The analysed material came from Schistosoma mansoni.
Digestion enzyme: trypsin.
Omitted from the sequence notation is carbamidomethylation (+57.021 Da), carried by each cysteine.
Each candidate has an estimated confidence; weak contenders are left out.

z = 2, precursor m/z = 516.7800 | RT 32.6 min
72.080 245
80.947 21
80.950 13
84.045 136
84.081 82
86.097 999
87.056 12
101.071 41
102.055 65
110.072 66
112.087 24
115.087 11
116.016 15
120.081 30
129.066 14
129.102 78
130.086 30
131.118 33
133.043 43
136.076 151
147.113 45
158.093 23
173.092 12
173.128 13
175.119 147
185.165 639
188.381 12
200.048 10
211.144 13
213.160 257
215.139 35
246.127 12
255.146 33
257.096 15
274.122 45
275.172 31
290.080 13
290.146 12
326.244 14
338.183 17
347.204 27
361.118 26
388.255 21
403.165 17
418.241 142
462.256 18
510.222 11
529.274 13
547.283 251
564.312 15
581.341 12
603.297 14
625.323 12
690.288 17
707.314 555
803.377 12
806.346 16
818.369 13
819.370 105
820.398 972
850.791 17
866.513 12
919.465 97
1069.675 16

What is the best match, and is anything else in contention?
IVLCEATAR
Probability: 0.99

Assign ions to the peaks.
72.080 V immonium; 84.045 E-18 immonium; 86.097 L/I immonium; 102.055 E immonium; 112.087 R-17 immonium; 133.043 C(cam) immonium; 158.093 y1-17; 173.092 int. AT; 175.119 y1; 185.165 a2; 213.160 b2; 246.127 int. LC-28; 274.122 int. LC; 290.080 int. CE; 326.244 b3; 347.204 y3; 361.118 int. CEA; 403.165 int. LCE; 418.241 y4; 529.274 y5-18; 547.283 y5; 690.288 y6-17; 707.314 y6; 803.377 y7-17; 820.398 y7; 919.465 y8

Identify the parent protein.
arginine--tRNA ligase (A0A3Q0KM63), residues 437 to 445.

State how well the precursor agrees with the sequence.
The theoretical value, m/z 516.7790, yields a relative error of +2.0 ppm.